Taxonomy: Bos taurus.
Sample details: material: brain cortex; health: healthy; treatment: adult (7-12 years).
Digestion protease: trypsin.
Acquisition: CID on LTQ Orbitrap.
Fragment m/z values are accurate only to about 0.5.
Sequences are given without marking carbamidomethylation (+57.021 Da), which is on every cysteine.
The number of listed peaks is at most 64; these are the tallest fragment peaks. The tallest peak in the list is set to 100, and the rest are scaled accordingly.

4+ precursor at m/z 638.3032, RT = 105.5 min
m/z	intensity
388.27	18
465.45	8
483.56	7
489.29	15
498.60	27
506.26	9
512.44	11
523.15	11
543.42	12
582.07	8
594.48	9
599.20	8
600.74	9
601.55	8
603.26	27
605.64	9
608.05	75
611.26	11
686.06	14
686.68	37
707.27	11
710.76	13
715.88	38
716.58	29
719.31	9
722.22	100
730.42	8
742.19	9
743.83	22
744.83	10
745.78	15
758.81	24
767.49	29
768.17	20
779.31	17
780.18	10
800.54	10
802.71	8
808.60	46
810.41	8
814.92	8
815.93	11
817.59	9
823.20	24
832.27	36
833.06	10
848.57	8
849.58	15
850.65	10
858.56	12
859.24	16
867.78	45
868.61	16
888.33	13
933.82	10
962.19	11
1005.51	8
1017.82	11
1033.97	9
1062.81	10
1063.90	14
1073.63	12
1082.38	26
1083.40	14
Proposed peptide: KMGAPGSGMAEYLFDKHTLGHSES [0.90]
Mods: none | Elemental formula: C110H168N30O36S2 | Monoisotopic mass: 2549.1679 Da | Precursor error: +6.2 ppm | Matched intensity: 26% | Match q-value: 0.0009 | Measured neutral mass: 2549.184 Da
Fragment assignments:
388.27,b4
608.05,b17+++
686.06,y12++
730.42,y7
767.49,y13++
800.54,b9-NH3
817.59,b9
832.27,y14++
849.58,y8-H2O
850.65,y8-H2O 13C
867.78,y15++ or y8
1082.38,y20++